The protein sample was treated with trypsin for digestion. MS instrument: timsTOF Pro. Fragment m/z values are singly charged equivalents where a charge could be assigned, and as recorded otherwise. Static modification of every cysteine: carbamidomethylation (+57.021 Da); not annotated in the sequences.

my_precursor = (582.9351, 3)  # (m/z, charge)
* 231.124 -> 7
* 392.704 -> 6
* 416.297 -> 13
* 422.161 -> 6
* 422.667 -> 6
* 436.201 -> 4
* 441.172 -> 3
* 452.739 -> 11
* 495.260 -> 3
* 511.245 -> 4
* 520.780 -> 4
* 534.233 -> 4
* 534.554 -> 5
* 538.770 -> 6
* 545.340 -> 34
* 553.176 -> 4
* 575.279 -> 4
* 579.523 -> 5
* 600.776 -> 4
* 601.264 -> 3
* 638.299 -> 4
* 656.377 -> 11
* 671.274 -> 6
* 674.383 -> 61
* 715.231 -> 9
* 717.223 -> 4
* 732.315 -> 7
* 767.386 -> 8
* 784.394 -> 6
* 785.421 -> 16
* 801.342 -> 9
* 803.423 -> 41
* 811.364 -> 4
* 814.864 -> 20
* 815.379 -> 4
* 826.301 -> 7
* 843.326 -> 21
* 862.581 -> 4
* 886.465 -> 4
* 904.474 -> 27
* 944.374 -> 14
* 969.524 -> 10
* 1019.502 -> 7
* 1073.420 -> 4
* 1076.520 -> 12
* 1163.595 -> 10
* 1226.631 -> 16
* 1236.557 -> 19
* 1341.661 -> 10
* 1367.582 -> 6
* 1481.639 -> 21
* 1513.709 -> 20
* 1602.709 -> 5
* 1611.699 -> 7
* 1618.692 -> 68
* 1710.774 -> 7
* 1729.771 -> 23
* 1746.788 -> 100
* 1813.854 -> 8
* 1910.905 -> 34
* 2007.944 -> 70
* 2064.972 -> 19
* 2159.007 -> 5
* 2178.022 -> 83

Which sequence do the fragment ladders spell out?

The precursor's neutral mass is 1745.783 Da, given m/z 582.9351 and charge 3+.

Here is the y series, read from the C-terminus and starting from water plus a proton (19.018):
y? 416.297: +397.279 = residues not identified by this step
y? 545.340: +129.043 = E
y? 674.383: +129.043 = E
y? 803.423: +129.040 = E
y? 904.474: +101.051 = T
y? 1019.502: +115.028 = D
y? 1076.520: +57.018 = G
y? 1236.557: +160.037 = C(+57.02)
y? 1367.582: +131.025 = M
y? 1481.639: +114.057 = N
y? 1618.692: +137.053 = H
Interval from the last y ion to the full peptide (MH+): 128.10 = K

The b series goes from the N-terminus, and its starting value is a proton (1.007):
b? 511.245: +510.238 = residues not identified by this step
b? 671.274: +160.029 = C(+57.02)
b? 843.326: +172.052 = tentatively D + G, order unknown
b? 944.374: +101.048 = T
b? 1073.420: +129.046 = E

That gives KHNMCGDTEEE{397.279}; these steps do not settle the rest.

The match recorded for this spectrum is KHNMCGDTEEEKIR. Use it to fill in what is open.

The gap of 397.279 is KIR, calculated 397.280.
The peptide's calculated mass is 1745.783 Da.

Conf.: 0.99
Assigned peaks:
416.297: y3+
422.161: b7++
422.667: b7++ isotope
452.739: y7++
511.245: b4+
538.770: y9++
545.340: y4+
656.377: y5-H2O+
671.274: b5+
674.383: y5+
732.315: y12-H2O++
785.421: y6-H2O+
801.342: y13-NH3++
803.423: y6+
826.301: b7-NH3+
843.326: b7+
886.465: y7-H2O+
904.474: y7+
944.374: b8+
1019.502: y8+
1073.420: b9+
1076.520: y9+
1236.557: y10+
1367.582: y11+
1481.639: y12+
1618.692: y13+
1746.788: precursor+